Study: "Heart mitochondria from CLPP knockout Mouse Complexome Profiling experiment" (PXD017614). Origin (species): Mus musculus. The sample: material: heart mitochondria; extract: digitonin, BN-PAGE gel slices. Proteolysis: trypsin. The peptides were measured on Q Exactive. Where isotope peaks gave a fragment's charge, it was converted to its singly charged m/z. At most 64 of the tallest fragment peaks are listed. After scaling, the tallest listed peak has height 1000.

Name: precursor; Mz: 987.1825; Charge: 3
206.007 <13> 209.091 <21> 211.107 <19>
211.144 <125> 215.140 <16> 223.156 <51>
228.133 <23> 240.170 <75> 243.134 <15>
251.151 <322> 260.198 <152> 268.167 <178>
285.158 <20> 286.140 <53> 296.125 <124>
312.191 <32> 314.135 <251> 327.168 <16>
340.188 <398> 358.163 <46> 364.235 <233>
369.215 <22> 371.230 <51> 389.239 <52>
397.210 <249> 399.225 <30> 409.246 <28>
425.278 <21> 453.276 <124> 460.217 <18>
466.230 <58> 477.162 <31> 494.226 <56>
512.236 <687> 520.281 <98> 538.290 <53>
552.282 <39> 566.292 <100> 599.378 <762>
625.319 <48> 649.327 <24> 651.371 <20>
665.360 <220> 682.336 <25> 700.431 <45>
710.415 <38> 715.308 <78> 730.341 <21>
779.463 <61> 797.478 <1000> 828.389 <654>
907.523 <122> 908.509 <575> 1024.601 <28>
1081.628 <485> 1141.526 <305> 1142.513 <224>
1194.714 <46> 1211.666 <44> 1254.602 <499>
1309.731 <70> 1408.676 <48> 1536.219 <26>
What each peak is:
y2 +LK	260.198
y3 +E	389.239
y5 +PL	599.378
y6 +T	700.431
y7 +P	797.478
y9 +VQ	1024.601
y10 +G	1081.628
y11 +L	1194.714
y12 +D	1309.731
b2 +IH	251.151
b3 +I	364.235
b5 +SD	566.292
b6 +V	665.360
b7 +M[Dioxidation]	828.389
b10 +PTD	1141.526
b11 +L	1254.602
b13 +PG	1408.676
y3-18	371.230
y7-18	779.463
y8-18	907.523
y8-17	908.509
a2	223.156
internal LP	211.144
internal LE-28	215.140
internal VQ	228.133
internal LE	243.134
internal LPG	268.167
internal GVQ	285.158
internal DLG	286.140
internal PTD-18	296.125
internal TPL	312.191
internal PTD	314.135
internal QPT	327.168
internal PLE	340.188
internal LED	358.163
internal PGLE	397.210
internal PTPL	409.246
internal M[Dioxidation]PTD	477.162
internal PGLED	512.236
internal PTPLE	538.290
internal PGLEDL	625.319
internal PTPLEL	651.371
First choice: IHISDVM[Dioxidation]PTDLPGLEDLGVQPTPLELK (prob. 90%)
Molecular formula: C131H215N31O44S; Theoretical neutral mass: 2958.5260 Da; Share of listed intensity explained: 89%; Bond coverage: 17 of 26; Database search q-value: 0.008; From protein: NADH dehydrogenase [ubiquinone] 1 alpha subcomplex subunit 9, mitochondrial (Ndufa9, Q9DC69); Taxon: Mus musculus; Observed mass: 2958.526 Da; Stretches of unproven order: I1-H2, S4-D5, P8-D10, P12-G13, L14-E15, V19-Q20, P23-L24, L26-K27